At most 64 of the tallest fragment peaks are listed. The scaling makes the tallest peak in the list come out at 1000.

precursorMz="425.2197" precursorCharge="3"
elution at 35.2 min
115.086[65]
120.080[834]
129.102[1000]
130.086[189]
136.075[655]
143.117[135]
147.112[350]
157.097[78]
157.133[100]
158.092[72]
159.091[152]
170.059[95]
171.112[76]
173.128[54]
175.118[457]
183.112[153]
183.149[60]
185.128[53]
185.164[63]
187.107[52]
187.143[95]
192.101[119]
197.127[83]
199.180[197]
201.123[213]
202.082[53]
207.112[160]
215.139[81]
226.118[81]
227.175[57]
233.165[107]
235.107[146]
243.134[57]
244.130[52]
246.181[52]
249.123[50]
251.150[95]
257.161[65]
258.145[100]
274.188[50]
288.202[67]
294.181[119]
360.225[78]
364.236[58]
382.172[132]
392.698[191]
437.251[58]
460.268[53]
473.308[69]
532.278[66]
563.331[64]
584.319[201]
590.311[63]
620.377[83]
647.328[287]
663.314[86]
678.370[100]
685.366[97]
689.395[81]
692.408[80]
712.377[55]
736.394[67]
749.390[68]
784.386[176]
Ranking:
1. GVSFVHGNMLGR (high)
PTMs: none | Elemental formula: C55H88N18O15S | Monoisotopic mass: 1272.6397 Da | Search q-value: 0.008 | Measured neutral mass: 1272.637 Da
Annotation: 120.080 -> imm. F; 129.102 -> a2+; 157.097 -> b2+; 158.092 -> y1-NH3+; 175.118 -> y1+; 226.118 -> b3-H2O+; 244.130 -> b3+; 392.698 -> y7++; 590.311 -> y5+; 647.328 -> y6+; 784.386 -> y7+

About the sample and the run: Protein cleavage by trypsin. The spectra were recorded on Orbitrap Fusion Lumos.